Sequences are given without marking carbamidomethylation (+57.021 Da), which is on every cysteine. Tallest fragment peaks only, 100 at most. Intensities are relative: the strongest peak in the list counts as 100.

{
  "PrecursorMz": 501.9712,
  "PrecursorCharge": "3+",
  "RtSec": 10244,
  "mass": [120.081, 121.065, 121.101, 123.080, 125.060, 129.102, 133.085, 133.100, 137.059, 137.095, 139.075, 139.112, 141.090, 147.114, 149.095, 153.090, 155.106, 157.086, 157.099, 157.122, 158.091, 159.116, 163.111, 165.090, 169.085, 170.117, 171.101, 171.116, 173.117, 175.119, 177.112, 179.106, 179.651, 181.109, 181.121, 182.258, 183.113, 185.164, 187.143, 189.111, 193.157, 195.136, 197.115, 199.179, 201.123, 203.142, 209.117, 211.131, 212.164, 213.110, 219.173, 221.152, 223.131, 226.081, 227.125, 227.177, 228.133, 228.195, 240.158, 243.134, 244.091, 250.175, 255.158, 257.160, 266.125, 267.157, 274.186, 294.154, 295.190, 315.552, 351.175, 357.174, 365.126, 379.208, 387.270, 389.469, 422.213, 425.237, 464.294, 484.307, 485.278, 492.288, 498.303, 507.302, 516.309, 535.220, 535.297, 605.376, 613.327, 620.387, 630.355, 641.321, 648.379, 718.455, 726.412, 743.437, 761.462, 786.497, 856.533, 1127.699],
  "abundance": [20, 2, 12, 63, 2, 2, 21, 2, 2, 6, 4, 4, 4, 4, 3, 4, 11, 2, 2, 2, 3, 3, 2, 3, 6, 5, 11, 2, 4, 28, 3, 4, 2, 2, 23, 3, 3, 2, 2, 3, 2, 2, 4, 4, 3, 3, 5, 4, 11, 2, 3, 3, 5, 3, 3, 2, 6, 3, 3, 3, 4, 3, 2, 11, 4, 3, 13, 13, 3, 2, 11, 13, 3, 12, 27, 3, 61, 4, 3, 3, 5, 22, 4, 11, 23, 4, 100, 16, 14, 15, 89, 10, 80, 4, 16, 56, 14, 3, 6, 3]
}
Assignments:
y1 +R 175.12
y2 +V 274.19
y3 +L 387.27
y4 +E 516.31
y5 +N 630.36
y6 +L 743.44
b1 +[+43.0058]-I 157.10
b2 +H 294.15
b3 +G 351.18
b4 +A 422.21
b5 +L 535.30
b6 +L 648.38
b7 +I 761.46
y1-NH3 158.09
y2-NH3 257.16
y4-H2O 498.30
y5-NH3 613.33
y6-NH3 726.41
a1 129.10
a5 507.30
a6 620.39
int(NE-H2O) 226.08
int(LN) 228.13
int(EL) 243.13
int(NE) 244.09
int(HGA) 266.13
int(LNE) 357.17
int(HGAL) 379.21
Call: [+43.0058]-IHGALLILNELVR
Probability correct: 99%
Competing matches: n/a
Molecular formula: C68H118N20O18
Monoisotopic mass: 1502.8933 Da
Cleavages seen: 12 of 12

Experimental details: Species sampled: Homo sapiens. Conditions of this sample: run type: fraction series; strain: HEK293; material: cells; dose: 1 mg peptide; fraction: 03. Proteins were proteolysed with trypsin. These are HCD spectra.